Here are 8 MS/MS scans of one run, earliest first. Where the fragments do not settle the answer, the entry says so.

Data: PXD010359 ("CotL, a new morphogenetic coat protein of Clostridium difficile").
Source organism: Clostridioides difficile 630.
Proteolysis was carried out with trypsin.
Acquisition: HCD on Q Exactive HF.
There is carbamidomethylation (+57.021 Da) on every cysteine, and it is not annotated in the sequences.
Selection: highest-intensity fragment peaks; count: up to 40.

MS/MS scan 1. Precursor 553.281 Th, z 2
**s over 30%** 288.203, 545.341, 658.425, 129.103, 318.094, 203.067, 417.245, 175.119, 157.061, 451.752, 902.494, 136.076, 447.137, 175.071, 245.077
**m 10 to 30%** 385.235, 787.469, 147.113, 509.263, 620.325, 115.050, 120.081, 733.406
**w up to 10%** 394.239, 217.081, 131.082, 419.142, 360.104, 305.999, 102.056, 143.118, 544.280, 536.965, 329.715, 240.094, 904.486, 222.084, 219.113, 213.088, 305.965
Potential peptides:
1. SDDELKELR selected as M+1, near certain, 99%
Bond coverage: 8 of 8; Neutral mass: 1104.547 Da (M+1 peak)
Peak identities:
175.12: y(1)+
288.20: y(2)+
417.25: y(3)+
545.34: y(4)+
658.43: y(5)+
329.72: y(5)++
787.47: y(6)+
394.24: y(6)++
902.49: y(7)+
451.75: y(7)++
509.26: y(8)++
203.07: b(2)+
318.09: b(3)+
447.14: b(4)+
385.24: y(6)-H2O++
175.07: a(2)+
419.14: a(4)+
217.08: DE-CO internal
245.08: DE internal
360.10: DDE internal
102.06: imm. E

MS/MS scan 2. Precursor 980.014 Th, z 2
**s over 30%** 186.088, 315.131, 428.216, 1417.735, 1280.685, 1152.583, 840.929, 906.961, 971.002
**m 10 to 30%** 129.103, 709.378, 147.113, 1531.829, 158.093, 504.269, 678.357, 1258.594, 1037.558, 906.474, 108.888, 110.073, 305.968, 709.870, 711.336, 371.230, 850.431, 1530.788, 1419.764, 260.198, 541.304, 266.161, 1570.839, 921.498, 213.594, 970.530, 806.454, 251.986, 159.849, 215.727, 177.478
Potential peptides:
1. NAEILHKDIYEKDELK selected as M+1, near certain, 99%
Bond coverage: 10 of 15; Neutral mass: 1958.013 Da (M+1 peak)
Peak identities:
147.11: y(1)+
260.20: y(2)+
504.27: y(4)+
1037.56: y(8)+
1152.58: y(9)+
1280.69: y(10)+
1417.74: y(11)+
709.38: y(11)++
186.09: b(2)+
315.13: b(3)+
428.22: b(4)+
541.30: b(5)+
678.36: b(6)+
806.45: b(7)+
906.47: b(15)++
129.10: y(1)-H2O+
371.23: y(3)-H2O+
840.93: b(14)-H2O++
158.09: a(2)+
971.00: precursor-NH3++
266.16: HK internal
110.07: imm. H

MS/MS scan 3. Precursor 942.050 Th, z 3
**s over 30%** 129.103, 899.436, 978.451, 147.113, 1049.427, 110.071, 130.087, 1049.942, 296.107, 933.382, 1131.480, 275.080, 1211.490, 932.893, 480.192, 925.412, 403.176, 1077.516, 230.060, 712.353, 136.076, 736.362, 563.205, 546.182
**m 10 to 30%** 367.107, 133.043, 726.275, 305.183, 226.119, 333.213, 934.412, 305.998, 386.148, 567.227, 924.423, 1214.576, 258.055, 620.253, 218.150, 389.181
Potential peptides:
1. CNKCYN[Deamidated]DYEEMTHVHEYSESVK selected as M+1, very likely, 85%
2. CNKCYNDYEEMTHVHEYSESVK selected as M+2, long shot, 5%
Bond coverage: 11 of 21; Neutral mass: 2823.128 Da (M+1 peak)
Peak identities for the leading candidate:
147.11: y(1)+
333.21: y(3)+
712.35: y(6)+
978.45: y(8)+
1077.52: y(9)+
1214.58: y(10)+
934.41: y(15)++
1049.43: y(17)++
275.08: b(2)+
403.18: b(3)+
563.21: b(4)+
726.28: b(5)+
129.10: y(1)-H2O+
130.09: y(1)-NH3+
925.41: y(15)-H2O++
258.06: b(2)-NH3+
386.15: b(3)-NH3+
546.18: b(4)-NH3+
133.04: a(1)+
110.07: imm. H
136.08: imm. Y

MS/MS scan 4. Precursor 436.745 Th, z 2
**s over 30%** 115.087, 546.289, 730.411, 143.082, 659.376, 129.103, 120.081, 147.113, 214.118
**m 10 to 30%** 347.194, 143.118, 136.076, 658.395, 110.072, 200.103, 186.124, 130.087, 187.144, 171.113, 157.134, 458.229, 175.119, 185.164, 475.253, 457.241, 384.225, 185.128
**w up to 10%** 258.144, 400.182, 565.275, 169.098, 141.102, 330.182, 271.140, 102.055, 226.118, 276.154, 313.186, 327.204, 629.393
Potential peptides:
1. [Carbamyl]-VAIAQAEK, very likely, 90%
Bond coverage: 7 of 7; Neutral mass: 871.475 Da
Peak identities:
147.11: y(1)+
276.15: y(2)+
347.19: y(3)+
475.25: y(4)+
546.29: y(5)+
659.38: y(6)+
730.41: y(7)+
143.08: b(1)+
214.12: b(2)+
327.20: b(3)+
129.10: y(1)-H2O+
130.09: y(1)-NH3+
258.14: y(2)-H2O+
457.24: y(4)-H2O+
458.23: y(4)-NH3+
115.09: a(1)+
186.12: a(2)+
157.13: AI-CO internal
185.13: AI internal
200.10: AQ internal
271.14: AQA internal
313.19: IAQ internal
384.23: AIAQ internal
400.18: AQAE internal
102.06: imm. E

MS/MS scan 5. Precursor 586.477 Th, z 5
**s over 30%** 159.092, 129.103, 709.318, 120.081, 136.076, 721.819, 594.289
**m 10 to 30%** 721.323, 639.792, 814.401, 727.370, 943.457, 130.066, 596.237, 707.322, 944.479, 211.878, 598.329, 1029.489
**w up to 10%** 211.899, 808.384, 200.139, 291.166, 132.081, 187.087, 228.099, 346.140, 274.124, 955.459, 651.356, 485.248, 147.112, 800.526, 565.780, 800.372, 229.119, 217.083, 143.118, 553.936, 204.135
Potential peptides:
1. IKEQDSPHN[Deamidated]GGNYWIGTGGTSELGHSGK selected as M+1, likely, 75%
2. IKEQDSPHNGGN[Deamidated]YWIGTGGTSELGHSGK selected as M+1, long shot, 10%
3. something unlisted, long shot, 15%
Neutral mass: 2927.349 Da (M+1 peak)
Peak identities for the leading candidate:
147.11: y(1)+
204.14: y(2)+
291.17: y(3)+
485.25: y(5)+
598.33: y(6)+
727.37: y(7)+
814.40: y(8)+
1029.49: y(11)+
565.78: y(12)++
594.29: y(13)++
639.79: b(12)++
721.32: b(13)++
129.10: y(1)-H2O+
955.46: y(10)-NH3+
217.08: SE internal
136.08: imm. Y
159.09: imm. W
721.82: b(13)++ iso1

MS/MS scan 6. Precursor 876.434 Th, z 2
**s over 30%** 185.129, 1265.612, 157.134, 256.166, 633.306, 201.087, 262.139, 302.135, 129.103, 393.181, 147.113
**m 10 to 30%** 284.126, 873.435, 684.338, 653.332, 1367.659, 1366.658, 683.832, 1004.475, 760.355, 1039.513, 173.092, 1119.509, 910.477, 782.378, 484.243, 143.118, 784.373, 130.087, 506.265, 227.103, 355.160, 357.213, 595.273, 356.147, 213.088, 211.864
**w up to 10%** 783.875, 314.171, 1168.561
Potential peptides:
1. ALAETPEEKEFLMDK selected as M+1, near certain, 99%
Bond coverage: 13 of 14; Neutral mass: 1750.853 Da (M+1 peak)
Peak identities:
147.11: y(1)+
262.14: y(2)+
393.18: y(3)+
506.27: y(4)+
653.33: y(5)+
782.38: y(6)+
910.48: y(7)+
1039.51: y(8)+
1168.56: y(9)+
1265.61: y(10)+
633.31: y(10)++
1366.66: y(11)+
683.83: y(11)++
783.88: y(13)++
185.13: b(2)+
256.17: b(3)+
129.10: y(1)-H2O+
130.09: y(1)-NH3+
157.13: a(2)+
173.09: AE-CO internal
201.09: AE internal
227.10: PE internal
284.13: AET-H2O internal
302.14: AET internal
314.17: LAE internal
356.15: PEE internal
484.24: PEEK internal
760.36: PEEKEF internal
684.34: y(11)++ iso1
784.37: y(13)++ iso1
1367.66: y(11)+ iso1

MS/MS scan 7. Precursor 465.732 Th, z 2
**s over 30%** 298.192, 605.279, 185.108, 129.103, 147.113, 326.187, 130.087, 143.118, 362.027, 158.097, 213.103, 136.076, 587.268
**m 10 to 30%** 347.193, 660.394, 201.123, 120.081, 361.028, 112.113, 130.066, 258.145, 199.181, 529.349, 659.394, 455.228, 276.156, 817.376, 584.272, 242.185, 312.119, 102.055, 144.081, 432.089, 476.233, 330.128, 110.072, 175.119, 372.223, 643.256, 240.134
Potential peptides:
1. [Delta:H(2)C(2)]-LWEEAEK, likely, 65%
2. something unlisted, long shot, 35%
Neutral mass: 929.449 Da
Peak identities:
147.11: y(1)+
276.16: y(2)+
347.19: y(3)+
476.23: y(4)+
605.28: y(5)+
326.19: b(2)+
455.23: b(3)+
584.27: b(4)+
129.10: y(1)-H2O+
130.09: y(1)-NH3+
258.15: y(2)-H2O+
587.27: y(5)-H2O+
112.11: a(1)+
298.19: a(2)+
312.12: EEA-H2O internal
330.13: EEA internal
102.06: imm. E

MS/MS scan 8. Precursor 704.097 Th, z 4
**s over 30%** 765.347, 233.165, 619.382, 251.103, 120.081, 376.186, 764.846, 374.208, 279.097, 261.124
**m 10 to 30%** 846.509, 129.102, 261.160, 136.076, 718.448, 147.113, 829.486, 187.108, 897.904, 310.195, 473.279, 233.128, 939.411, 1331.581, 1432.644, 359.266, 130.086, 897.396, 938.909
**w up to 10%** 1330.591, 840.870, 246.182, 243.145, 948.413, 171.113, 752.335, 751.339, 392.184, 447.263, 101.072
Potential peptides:
1. DYINKN[Deamidated]GYEYRFDNTAQVPYLVK selected as M+2, likely, 65%
2. DYINKNGYEYRFDN[Deamidated]TAQVPYLVK selected as M+2, long shot, 15%
3. DYIN[Deamidated]KNGYEYRFDNTAQVPYLVK selected as M+2, long shot, 10%
Neutral mass: 2812.359 Da (M+2 peak)
Peak identities for the leading candidate:
147.11: y(1)+
246.18: y(2)+
359.27: y(3)+
619.38: y(5)+
310.20: y(5)++
718.45: y(6)+
846.51: y(7)+
279.10: b(2)+
392.18: b(3)+
897.40: b(14)++
129.10: y(1)-H2O+
130.09: y(1)-NH3+
829.49: y(7)-NH3+
938.91: b(15)-H2O++
939.41: b(15)-NH3++
251.10: a(2)+
233.13: PY-CO internal
243.15: NK internal
261.12: PY internal
374.21: PYL internal
473.28: VPYL internal
101.07: imm. Q
120.08: imm. F
136.08: imm. Y
897.90: b(14)++ iso1